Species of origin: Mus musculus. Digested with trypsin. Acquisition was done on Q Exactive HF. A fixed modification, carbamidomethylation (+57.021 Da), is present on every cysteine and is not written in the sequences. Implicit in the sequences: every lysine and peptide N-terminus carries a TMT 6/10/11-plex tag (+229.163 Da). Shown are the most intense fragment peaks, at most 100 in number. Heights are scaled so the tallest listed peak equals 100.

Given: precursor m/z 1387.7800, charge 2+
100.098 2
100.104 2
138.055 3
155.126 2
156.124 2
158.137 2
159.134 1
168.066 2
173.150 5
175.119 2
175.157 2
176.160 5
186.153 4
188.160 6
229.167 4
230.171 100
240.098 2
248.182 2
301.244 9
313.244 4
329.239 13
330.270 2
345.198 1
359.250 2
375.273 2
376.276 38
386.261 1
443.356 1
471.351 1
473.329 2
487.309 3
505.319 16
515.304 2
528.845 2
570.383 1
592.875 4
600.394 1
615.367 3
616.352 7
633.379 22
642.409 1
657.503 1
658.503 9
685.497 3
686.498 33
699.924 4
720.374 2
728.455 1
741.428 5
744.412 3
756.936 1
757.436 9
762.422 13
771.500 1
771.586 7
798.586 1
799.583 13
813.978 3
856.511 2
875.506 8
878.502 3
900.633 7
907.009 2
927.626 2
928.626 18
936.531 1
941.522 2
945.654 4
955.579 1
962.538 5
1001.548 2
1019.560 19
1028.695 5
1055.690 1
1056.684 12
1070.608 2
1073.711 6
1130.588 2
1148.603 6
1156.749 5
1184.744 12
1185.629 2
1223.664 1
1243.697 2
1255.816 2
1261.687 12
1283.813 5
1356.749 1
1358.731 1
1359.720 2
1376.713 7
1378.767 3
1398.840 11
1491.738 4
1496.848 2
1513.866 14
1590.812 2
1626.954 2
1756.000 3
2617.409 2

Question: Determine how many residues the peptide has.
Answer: 18 amino acid residues.

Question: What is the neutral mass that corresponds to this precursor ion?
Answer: In daltons, 2773.545, from (m/z − 1.00728) × 2.

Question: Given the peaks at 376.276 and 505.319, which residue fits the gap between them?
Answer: The gap is 129.043, which matches glutamate (E), residue mass 129.043.

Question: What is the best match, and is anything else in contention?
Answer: VKLEQQVDDLEGSLEQEK (confidence 0.99)

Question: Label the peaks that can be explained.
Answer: 230.171 (tag ion) | 301.244 (a1) | 329.239 (b1) | 359.250 (y1-NH3) | 376.276 (y1) | 443.356 (internal-KL-CO) | 471.351 (internal-KL) | 487.309 (y2-H2O) | 505.319 (y2) | 600.394 (internal-KLE) | 615.367 (y3-H2O) | 616.352 (y3-NH3) | 633.379 (y3) | 658.503 (a2) | 686.498 (b2) | 728.455 (internal-KLEQ) | 744.412 (y4-H2O) | 757.436 (b9^2+) | 762.422 (y4) | 771.586 (a3) | 799.583 (b3) | 813.978 (b10^2+) | 875.506 (y5) | 878.502 (b11^2+) | 900.633 (a4) | 907.009 (b12^2+) | 928.626 (b4) | 941.522 (b13-H2O^2+) | 962.538 (y6) | 1001.548 (y7-H2O) | 1019.560 (y7) | 1028.695 (a5) | 1056.684 (b5) | 1130.588 (y8-H2O) | 1148.603 (y8) | 1156.749 (a6) | 1184.744 (b6) | 1223.664 (y17^2+) | 1255.816 (a7) | 1261.687 (y9) | 1283.813 (b7) | 1376.713 (y10) | 1378.767 (p-H2O^2+) | 1398.840 (b8) | 1491.738 (y11) | 1496.848 (b9-NH3) | 1513.866 (b9) | 1590.812 (y12) | 1626.954 (b10) | 1756.000 (b11)

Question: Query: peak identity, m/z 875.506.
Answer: m/z 875.506 represents y5, namely the last 5 residues (LEQEK), charge 1+.

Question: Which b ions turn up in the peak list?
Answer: b1, b2, b3, b4, b5, b6, b7, b8, b9, b10, b11 and b12.

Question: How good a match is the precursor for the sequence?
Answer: The error is +4.9 ppm, given a calculated m/z of 1387.7732.

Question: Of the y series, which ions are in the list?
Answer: y1, y2, y3, y4, y5, y6, y7, y8, y9, y10, y11, y12 and y17.